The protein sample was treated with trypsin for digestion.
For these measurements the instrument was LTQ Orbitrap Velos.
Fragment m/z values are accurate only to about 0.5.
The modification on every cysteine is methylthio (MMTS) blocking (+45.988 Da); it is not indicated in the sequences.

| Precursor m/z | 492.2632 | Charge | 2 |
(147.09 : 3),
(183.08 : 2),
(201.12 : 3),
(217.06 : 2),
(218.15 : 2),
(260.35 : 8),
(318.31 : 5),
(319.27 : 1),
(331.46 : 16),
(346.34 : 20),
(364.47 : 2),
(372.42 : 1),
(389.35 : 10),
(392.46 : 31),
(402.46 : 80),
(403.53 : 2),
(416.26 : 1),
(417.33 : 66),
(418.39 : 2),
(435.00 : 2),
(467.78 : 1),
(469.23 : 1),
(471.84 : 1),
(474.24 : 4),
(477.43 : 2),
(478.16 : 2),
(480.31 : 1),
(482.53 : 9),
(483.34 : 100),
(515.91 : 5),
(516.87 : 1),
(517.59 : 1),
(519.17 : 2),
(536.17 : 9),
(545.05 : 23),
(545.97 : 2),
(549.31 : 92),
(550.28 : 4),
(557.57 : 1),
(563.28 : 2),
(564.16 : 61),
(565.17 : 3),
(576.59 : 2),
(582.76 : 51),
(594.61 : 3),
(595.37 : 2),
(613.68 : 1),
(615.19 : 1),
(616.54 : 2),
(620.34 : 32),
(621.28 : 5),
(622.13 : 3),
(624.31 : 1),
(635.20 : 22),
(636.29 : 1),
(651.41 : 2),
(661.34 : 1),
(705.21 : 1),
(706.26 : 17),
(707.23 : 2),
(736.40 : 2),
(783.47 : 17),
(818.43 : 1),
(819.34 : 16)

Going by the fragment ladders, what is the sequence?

The uncharged mass of the precursor at m/z 492.2632 (2+) is 982.512 Da.

y ions read from the C-terminal end; the starting point is water plus a proton (19.018):
y1 147.09: +128.07 = K/Q
y2 260.35: +113.26 = L/I
y3 331.46: +71.11 = A
y4 402.46: +71.00 = A
y5 549.31: +146.85 = F
y6 620.34: +71.03 = A
y7 783.47: +163.13 = Y
Mass difference, last y ion to MH+: 200.05 = a gap consistent with A + E, or L/I + S, or T + V

Take a proton (1.007) as the start and read the b series from the N-terminus:
b2 201.12: +200.11 = a gap consistent with A + E, or L/I + S, or T + V
b3 364.47: +163.35 = Y

So far the sequence reads <gap 200.11>YAFAAL(K/Q), with masses in place of the unread parts. Leu and Ile weigh the same, so both are written L.

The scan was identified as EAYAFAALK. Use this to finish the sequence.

200.11 = EA (calculated 200.080)
Total: 982.512 Da calculated, 982.512 Da from the precursor.

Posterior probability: 99%
Fragment annotation: 147.09 = y1 | 183.08 = b2-H2O | 201.12 = b2 | 260.35 = y2 | 331.46 = y3 | 346.34 = b3-H2O | 364.47 = b3 | 392.46 = y7 2+ | 402.46 = y4 | 403.53 = y4 isotope | 417.33 = b4-H2O | 418.39 = b4-H2O isotope | 483.34 = precursor-H2O 2+ | 549.31 = y5 | 550.28 = y5 isotope | 620.34 = y6 | 621.28 = y6 isotope | 635.20 = b6-H2O | 636.29 = b6-H2O isotope | 706.26 = b7-H2O | 707.23 = b7-H2O isotope | 783.47 = y7 | 819.34 = b8-H2O